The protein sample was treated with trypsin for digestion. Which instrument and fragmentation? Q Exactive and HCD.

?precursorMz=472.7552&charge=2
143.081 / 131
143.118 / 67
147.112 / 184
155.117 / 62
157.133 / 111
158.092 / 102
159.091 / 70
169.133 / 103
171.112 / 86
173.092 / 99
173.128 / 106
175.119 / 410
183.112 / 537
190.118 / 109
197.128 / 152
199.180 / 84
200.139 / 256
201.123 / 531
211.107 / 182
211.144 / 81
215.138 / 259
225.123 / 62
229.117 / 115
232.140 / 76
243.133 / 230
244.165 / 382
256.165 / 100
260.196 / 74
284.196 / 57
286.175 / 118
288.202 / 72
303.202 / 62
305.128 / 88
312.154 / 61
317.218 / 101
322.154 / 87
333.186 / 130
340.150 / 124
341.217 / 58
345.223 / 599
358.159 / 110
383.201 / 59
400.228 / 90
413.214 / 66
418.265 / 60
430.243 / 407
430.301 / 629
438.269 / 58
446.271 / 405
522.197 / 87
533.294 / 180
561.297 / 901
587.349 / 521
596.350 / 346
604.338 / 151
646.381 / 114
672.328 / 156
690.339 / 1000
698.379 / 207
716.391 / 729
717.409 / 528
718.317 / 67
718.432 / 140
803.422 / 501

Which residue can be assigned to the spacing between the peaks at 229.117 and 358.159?
It works out to 129.042, which fits glutamate (E) (residue mass 129.043).

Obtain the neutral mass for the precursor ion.
First m/z − 1.00728, then × 2: 943.496 Da.

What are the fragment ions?
  175.119 y1 +R
  288.202 y2 +I
  345.223 y3 +G
  587.349 y5 +LE
  716.391 y6 +E
  229.117 b2 +EV
  358.159 b3 +E
  158.092 y1-NH3
  698.379 y6-H2O
  211.107 b2-H2O
  340.150 b3-H2O
  201.123 a2

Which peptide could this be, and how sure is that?
- EVELEGIR, 95%

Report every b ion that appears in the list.
b2 and b3.

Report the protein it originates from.
Golgin B1 (Golgb1, G3V6A8), residues 1060 to 1067.